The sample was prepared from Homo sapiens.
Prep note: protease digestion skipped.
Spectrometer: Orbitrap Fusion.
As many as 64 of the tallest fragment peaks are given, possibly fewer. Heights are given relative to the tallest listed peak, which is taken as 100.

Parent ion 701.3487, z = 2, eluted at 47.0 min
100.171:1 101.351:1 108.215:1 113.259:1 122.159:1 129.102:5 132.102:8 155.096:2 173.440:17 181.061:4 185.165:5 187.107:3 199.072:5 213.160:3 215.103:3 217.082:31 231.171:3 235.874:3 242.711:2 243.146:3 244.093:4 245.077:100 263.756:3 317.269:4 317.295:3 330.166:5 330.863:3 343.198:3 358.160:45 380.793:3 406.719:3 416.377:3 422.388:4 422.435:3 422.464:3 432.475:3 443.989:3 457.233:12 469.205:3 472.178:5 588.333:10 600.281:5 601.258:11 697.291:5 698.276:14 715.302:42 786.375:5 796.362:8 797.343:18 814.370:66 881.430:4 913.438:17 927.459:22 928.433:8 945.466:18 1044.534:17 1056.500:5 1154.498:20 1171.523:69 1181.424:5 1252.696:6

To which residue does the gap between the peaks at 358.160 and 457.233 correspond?
Between the peaks lies a gap of 99.073, matching valine (V), for which the residue mass is 99.068.

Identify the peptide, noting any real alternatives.
DEIVNNENKDVL (confident)

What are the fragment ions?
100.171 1 n/a
101.351 1 n/a
108.215 1 n/a
113.259 1 n/a
122.159 1 n/a
129.102 5 n/a
132.102 8 y1
155.096 2 n/a
173.440 17 n/a
181.061 4 n/a
185.165 5 n/a
187.107 3 internal DV-28
199.072 5 n/a
213.160 3 y2-18
215.103 3 internal DV
217.082 31 a2
231.171 3 y2
235.874 3 n/a
242.711 2 n/a
243.146 3 internal NK
244.093 4 internal NE
245.077 100 b2
263.756 3 n/a
317.269 4 n/a
317.295 3 n/a
330.166 5 a3
330.863 3 n/a
343.198 3 internal KDV
358.160 45 b3
380.793 3 n/a
406.719 3 n/a
416.377 3 n/a
422.388 4 n/a
422.435 3 n/a
422.464 3 n/a
432.475 3 n/a
443.989 3 n/a
457.233 12 b4
469.205 3 n/a
472.178 5 internal NNEN
588.333 10 y5
600.281 5 n/a
601.258 11 n/a
697.291 5 n/a
698.276 14 n/a
715.302 42 n/a
786.375 5 n/a
796.362 8 n/a
797.343 18 n/a
814.370 66 n/a
881.430 4 n/a
913.438 17 n/a
927.459 22 y8-18
928.433 8 y8-17
945.466 18 y8
1044.534 17 y9
1056.500 5 b9
1154.498 20 b10-17
1171.523 69 b10
1181.424 5 n/a
1252.696 6 n/a

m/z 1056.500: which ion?
Assignment for m/z 1056.500: b9, i.e. the first 9 residues (DEIVNNENK), charge 1+.